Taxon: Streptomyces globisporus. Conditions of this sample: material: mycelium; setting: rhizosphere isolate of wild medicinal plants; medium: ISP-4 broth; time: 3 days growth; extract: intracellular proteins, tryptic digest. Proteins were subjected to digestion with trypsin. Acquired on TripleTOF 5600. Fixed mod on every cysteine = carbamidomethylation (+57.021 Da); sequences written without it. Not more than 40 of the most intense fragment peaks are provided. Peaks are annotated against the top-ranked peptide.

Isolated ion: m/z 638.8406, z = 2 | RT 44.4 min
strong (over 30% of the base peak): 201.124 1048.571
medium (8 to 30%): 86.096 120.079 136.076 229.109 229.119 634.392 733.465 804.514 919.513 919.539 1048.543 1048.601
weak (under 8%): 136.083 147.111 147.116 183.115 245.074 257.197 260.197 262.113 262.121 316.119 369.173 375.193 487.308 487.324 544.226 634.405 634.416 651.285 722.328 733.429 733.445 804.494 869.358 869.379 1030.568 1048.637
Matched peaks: 147.111 y(1) +K; 260.197 y(2) +I; 487.324 y(4) +NL; 634.392 y(5) +F; 733.465 y(6) +V; 804.494 y(7) +A; 919.513 y(8) +D; 1048.571 y(9) +E; 229.119 b(2) +DI; 544.226 b(5) +EDA; 1030.568 y(9)-18; 201.124 a(2); 262.121 internal FN; 86.096 Imm-L/I; 120.079 Imm-F
Potential peptides:
- DIEDAVFNLIK, very high
Error: -3.5 ppm
Matched intensity: 60%
Backbone bonds with an ion: 8 of 10
Neutral mass: 1275.667 Da
Residues the ladder does not order: D1-I2, N8-L9